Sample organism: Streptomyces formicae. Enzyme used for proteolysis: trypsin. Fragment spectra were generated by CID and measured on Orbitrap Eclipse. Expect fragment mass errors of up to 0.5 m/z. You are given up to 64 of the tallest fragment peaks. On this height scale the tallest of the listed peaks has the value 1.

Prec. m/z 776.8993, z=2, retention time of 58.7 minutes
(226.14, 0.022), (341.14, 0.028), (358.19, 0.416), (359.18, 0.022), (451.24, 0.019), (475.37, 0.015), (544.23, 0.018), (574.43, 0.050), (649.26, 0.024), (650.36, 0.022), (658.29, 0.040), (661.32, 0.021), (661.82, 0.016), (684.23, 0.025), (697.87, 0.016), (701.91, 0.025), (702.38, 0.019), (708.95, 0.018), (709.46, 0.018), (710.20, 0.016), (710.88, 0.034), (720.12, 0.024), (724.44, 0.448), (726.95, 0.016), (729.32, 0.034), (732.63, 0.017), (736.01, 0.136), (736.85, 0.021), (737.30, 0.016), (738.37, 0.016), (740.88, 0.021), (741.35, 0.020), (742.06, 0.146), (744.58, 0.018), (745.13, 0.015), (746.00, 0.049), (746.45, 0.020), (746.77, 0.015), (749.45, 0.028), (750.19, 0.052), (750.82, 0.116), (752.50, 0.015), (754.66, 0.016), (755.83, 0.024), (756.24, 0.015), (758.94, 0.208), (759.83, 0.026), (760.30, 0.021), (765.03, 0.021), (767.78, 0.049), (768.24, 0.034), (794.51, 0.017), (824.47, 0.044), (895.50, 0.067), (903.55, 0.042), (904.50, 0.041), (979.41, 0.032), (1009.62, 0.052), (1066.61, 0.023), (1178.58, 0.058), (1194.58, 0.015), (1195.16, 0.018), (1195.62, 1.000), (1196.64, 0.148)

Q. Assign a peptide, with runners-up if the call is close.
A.
1) [+304.2071]-GIVSYANGEPQN: very strong, 99%

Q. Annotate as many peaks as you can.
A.
- b9, 1195.62
- y3, 358.19
- b9 13C, 1196.64
- b6, 895.50
- b9-NH3, 1178.58
- b7, 1009.62
- b3, 574.43
- b5, 824.47
- y6, 658.29
- y7, 729.32
- y9, 979.41
- y3-NH3, 341.14
- b8, 1066.61
- y3 13C, 359.18
- b4, 661.32
- y5, 544.23

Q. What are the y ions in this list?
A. y3, y5, y6, y7 and y9.

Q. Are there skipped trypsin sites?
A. None.

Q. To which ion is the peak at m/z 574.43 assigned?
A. What appears at m/z 574.43 is b3, namely the first 3 residues (GIV), charge 1+.

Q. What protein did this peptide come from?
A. Dipeptide-binding ABC transporter, periplasmic substrate-binding component (KY5_5211, A0A291QEU3), residues 40 to 51.